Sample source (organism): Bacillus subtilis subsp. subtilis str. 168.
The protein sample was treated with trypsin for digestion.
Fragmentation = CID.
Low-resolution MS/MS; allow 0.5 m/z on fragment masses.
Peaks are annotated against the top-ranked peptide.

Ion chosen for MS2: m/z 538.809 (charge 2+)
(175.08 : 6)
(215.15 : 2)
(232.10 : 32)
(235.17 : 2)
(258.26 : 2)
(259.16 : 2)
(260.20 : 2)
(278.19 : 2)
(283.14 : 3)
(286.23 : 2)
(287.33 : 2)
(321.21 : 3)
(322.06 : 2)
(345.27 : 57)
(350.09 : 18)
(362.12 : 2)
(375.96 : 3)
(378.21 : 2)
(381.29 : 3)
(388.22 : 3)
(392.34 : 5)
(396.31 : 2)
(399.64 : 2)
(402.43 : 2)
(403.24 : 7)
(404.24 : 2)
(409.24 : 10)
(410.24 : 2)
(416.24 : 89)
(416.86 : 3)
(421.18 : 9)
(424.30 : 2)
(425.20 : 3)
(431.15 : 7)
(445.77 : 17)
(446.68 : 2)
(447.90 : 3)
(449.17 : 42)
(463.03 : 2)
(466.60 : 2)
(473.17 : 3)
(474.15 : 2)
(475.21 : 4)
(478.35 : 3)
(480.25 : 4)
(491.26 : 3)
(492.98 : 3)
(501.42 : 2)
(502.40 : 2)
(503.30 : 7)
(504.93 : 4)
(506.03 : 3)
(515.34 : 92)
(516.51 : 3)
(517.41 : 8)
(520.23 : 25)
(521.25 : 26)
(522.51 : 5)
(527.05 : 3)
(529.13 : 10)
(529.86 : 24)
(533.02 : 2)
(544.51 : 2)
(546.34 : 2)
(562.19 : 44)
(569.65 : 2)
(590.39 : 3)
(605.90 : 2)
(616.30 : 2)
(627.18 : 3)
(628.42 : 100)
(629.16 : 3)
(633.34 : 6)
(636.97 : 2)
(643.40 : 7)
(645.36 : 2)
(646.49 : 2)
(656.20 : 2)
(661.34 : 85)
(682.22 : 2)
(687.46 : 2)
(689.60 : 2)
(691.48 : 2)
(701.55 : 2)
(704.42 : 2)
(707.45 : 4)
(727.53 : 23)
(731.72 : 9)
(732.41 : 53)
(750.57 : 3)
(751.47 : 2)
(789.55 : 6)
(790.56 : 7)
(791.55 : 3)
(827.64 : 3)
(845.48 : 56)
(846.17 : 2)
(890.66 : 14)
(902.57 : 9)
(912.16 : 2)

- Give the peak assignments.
  175.08: y1+ +R, 232.10: y2+ +G, 345.27: y3+ +I, 416.24: y4+ +A, 515.34: y5+ +V, 628.42: y6+ +L, 727.53: y7+ +V, 890.66: y8+ +Y, 445.77: y8++, 350.09: b3+ +ADY, 449.17: b4+ +V, 562.19: b5+ +L, 661.34: b6+ +V, 732.41: b7+ +A, 845.48: b8+ +I, 902.57: b9+ +G, 431.15: b4-H2O+, 643.40: b6-H2O+, 421.18: a4+, 633.34: a6+, 529.86: precursor-H2O++, 516.51: y5+ isotope

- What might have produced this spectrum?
    ADYVLVAIGR	high

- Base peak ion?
  The signal at m/z 628.42 is annotated y6+: the last 6 residues (LVAIGR), charge 1+.

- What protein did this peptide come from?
  Dihydrolipoyl dehydrogenase (acoL, O34324), residues 257 to 266.

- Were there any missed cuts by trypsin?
  Zero.